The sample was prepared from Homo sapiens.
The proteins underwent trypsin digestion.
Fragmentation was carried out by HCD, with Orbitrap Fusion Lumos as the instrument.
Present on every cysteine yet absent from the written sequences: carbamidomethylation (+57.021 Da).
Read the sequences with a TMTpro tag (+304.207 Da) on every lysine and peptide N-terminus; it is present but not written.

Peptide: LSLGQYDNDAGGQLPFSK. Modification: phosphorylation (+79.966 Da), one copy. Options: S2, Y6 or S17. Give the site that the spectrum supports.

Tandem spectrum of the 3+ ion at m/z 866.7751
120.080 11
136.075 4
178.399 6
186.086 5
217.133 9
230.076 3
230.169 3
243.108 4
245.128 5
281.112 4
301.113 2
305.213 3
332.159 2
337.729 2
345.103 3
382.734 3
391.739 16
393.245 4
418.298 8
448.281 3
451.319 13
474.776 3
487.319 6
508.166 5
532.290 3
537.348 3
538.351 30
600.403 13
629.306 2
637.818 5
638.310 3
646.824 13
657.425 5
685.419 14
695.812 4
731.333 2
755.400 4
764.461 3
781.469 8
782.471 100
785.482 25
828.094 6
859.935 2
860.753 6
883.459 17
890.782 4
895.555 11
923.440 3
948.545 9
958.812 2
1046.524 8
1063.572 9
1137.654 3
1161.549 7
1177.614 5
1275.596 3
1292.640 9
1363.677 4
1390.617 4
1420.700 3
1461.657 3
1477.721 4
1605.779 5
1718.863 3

With the modification on S2 there is a fit to b_4 at 755.400 and b_5 at 883.459; with it on Y6 there is not. What is seen for y_2 at 538.351, y_4 at 782.471 and b_5 at 883.459 fits S2 and does not fit S17. S2 bears the modification, and the peptide is LS(ph)LGQYDNDAGGQLPFSK.

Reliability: 99%
Explained peaks: 451.319: y_1 | 538.351: y_2 | 685.419: y_3 | 782.471: y_4 | 391.739: y_4^2 | 895.555: y_5 | 448.281: y_5^2 | 1137.654: y_8 | 418.298: b_1 | 755.400: b_4 | 883.459: b_5 | 1046.524: b_6 | 1161.549: b_7 | 1275.596: b_8 | 1390.617: b_9 | 1461.657: b_10 | 764.461: y_4-H2O | 382.734: y_4-H2O^2 | 487.319: b_2-H3PO4 | 600.403: b_3-H3PO4 | 657.425: b_4-H3PO4 | 785.482: b_5-H3PO4 | 948.545: b_6-H3PO4 | 1063.572: b_7-H3PO4 | 1177.614: b_8-H3PO4 | 1292.640: b_9-H3PO4 | 1363.677: b_10-H3PO4 | 1420.700: b_11-H3PO4 | 1477.721: b_12-H3PO4 | 1605.779: b_13-H3PO4 | 1718.863: b_14-H3PO4 | 186.086: internal-GQ | 217.133: internal-PF-CO | 230.076: internal-DN | 243.108: internal-GGQ | 245.128: internal-PF | 301.113: internal-NDA | 332.159: internal-PFS | 345.103: internal-DND | 508.166: internal-YDND | 120.080: F immonium | 136.075: Y immonium | 305.213: tag ion